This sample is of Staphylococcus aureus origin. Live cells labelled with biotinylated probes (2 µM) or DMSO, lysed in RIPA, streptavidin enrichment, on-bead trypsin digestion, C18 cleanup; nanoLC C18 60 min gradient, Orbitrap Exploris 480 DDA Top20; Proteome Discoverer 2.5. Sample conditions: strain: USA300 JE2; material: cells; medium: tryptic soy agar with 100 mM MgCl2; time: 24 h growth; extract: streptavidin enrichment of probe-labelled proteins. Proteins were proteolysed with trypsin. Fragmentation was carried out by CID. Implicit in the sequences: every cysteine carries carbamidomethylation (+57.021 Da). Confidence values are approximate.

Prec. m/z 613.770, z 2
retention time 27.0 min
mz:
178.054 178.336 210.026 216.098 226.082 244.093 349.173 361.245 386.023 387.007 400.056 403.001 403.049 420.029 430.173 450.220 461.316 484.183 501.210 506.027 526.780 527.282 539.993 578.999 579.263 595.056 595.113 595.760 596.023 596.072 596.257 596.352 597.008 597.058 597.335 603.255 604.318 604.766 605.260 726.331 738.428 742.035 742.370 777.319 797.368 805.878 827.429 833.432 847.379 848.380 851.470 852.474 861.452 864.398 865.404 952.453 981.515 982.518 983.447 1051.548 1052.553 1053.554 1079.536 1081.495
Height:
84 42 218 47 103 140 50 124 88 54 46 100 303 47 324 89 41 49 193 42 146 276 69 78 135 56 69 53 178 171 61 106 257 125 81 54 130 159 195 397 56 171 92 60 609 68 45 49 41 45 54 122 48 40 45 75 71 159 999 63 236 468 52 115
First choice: NEWAFETSDK
Confidence in the match: almost certain, 99%
Runners-up: none
PTMs: none; Molecular formula: C54H75N13O20; Explained intensity: 40%; Neutral mass: 1225.525 Da; Order taken from the database: N1-E2, S8-K10
Fragment assignments: {"216.098": "a2", "226.082": "b2-H2O", "244.093": "b2", "349.173": "y3", "430.173": "b3", "450.220": "y4", "484.183": "b4-NH3", "501.210": "b4", "579.263": "y5", "604.766": "precursor-H2O++", "605.260": "precursor-NH3++", "726.331": "y6", "777.319": "b6", "797.368": "y7", "983.447": "y8"}